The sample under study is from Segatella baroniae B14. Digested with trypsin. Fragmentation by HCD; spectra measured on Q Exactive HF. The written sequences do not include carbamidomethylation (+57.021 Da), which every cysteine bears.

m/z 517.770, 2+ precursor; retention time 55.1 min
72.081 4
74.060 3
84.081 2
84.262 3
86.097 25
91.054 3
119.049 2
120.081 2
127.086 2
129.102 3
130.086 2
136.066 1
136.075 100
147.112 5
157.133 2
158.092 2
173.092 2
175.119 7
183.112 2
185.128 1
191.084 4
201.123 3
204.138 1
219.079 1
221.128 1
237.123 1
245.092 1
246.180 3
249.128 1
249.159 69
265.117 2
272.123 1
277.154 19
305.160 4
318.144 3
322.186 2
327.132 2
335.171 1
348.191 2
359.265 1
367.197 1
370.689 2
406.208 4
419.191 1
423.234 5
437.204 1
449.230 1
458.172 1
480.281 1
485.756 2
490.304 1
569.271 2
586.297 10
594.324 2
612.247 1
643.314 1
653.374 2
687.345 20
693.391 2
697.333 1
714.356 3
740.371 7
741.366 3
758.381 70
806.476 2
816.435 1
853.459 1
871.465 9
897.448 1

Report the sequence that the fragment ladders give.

Precursor: m/z 517.770; charge: 2+; neutral mass: 1033.525 Da.

Starting from water plus a proton (19.018), the y series reads from the C-terminus:
y1 175.119: +156.101 = R
y2 322.186: +147.067 = F
y3 423.234: +101.048 = T
y4 586.297: +163.063 = Y
y5 687.345: +101.048 = T
y6 758.381: +71.036 = A
y7 871.465: +113.084 = L/I
Mass difference, last y ion to MH+: 163.07 = Y

Beginning at a proton (1.007), read the b ions from the N-terminus:
b2 277.154: +276.147 = a gap that may be L/I + Y (this step gives no order)
b3 348.191: +71.037 = A

We match the spectrum to YLATYTFR, calculated mass 1033.523 Da. The steps do not tell L from I, so the letters chosen there are not shown by the ladders.

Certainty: 99%
Fragment ions:
ion	m/z
imm. T	74.06
imm. L/I	86.10
imm. F	120.08
imm. Y	136.08
internal-LA-CO	157.13
y1-NH3	158.09
internal-AT	173.09
y1	175.12
internal-LA	185.13
internal-TY-CO	237.12
a2	249.16
internal-TY	265.12
b2	277.15
y2-NH3	305.16
y2	322.19
y5-H2O^2	335.17
b3	348.19
y6-H2O^2	370.69
y3-NH3	406.21
y3	423.23
internal-ATYT	437.20
y4-NH3	569.27
y4	586.30
y5	687.35
y6-H2O	740.37
y6	758.38
y7-H2O	853.46
y7	871.47
Probable co-eluting peptide: EVIVNIGYK, 2+, precursor 517.80. Ions: y1 147.11, y3 367.20, y4 480.28, y5 594.32, y6 693.39, y7 806.48